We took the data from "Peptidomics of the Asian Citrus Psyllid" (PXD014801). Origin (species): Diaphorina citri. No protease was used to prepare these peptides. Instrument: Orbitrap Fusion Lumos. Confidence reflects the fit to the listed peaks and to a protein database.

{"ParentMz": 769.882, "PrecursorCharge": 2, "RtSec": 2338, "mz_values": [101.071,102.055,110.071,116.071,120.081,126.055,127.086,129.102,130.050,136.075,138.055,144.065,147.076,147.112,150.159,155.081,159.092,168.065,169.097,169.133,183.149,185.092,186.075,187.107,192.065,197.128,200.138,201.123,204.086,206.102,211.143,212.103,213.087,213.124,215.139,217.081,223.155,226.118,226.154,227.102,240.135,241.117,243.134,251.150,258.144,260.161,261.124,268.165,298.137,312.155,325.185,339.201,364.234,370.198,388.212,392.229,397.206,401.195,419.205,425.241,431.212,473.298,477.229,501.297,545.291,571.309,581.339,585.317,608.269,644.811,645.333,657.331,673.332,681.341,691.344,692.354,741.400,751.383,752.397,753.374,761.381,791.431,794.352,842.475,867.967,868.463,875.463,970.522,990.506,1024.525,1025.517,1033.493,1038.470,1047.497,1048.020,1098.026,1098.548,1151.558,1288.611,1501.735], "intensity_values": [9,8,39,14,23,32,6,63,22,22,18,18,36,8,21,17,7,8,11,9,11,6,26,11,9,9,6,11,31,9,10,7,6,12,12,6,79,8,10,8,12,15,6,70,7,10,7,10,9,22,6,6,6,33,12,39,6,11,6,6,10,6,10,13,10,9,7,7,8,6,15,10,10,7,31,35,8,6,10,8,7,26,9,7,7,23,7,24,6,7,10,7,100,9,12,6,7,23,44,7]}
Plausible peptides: {"HIHLPFWMNSEK": "99%"}
Calculated monoisotopic mass: 1537.7500 Da
Share of listed intensity explained: 39%
Bonds covered: 7 of 11
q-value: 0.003
Observed mass: 1537.749 Da
Residues whose order the peaks leave open: H1-I2, P5-F6, N9-E11
Fragment ions:
1038.470: y8
223.155: a2
251.150: b2
129.102: y1-H2O
1288.611: y10
110.071: H immonium
692.354: y11-H2O^2
370.198: b3-H2O
1151.558: y9
120.081: F immonium
501.297: b4
388.212: b3
477.229: y4
794.352: y6
608.269: y5
102.055: E immonium
147.112: y1
159.092: W immonium
258.144: y2-H2O
644.811: y10^2
364.234: IHL internal
473.298: a4